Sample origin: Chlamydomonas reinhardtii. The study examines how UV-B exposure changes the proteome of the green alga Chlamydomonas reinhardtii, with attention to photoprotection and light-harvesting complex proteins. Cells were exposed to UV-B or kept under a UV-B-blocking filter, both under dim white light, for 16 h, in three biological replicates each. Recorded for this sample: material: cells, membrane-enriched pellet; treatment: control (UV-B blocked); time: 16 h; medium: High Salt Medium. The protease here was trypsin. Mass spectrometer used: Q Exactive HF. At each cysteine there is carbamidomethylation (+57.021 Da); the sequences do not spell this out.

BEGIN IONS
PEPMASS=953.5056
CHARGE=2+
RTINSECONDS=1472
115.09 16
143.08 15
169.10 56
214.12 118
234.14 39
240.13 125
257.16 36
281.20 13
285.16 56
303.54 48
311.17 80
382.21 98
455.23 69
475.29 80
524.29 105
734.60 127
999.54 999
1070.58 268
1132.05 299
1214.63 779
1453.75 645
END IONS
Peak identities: a2 at 115.09, b2 at 143.08, AP internal at 169.10, b3 at 214.12, y2 at 234.14, AAP internal at 240.13, a4 at 257.16, b4 at 285.16, AAAP internal at 311.17, b5 at 382.21, PAAGSA internal at 455.23, y5 at 475.29, y11 at 999.54, y12 at 1070.58, y14 at 1214.63, y17 at 1453.75
Shortlist:
  AAAAPAPAAGSAPDAAAVAAVSK - good, 90%
Modified residues: none
Calculated mass: 1904.9956 Da
Precursor error: +0.6 ppm
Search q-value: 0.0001
Protein: CBM20 domain-containing protein (CHLRE_17g719900v5, A0A2K3CQ83)
Residues: 845-867
Organism: Chlamydomonas reinhardtii
Observed mass: 1904.997 Da
Order taken from the database: P7-A9, G10-S11, P13-V18, A19-V21, S22-K23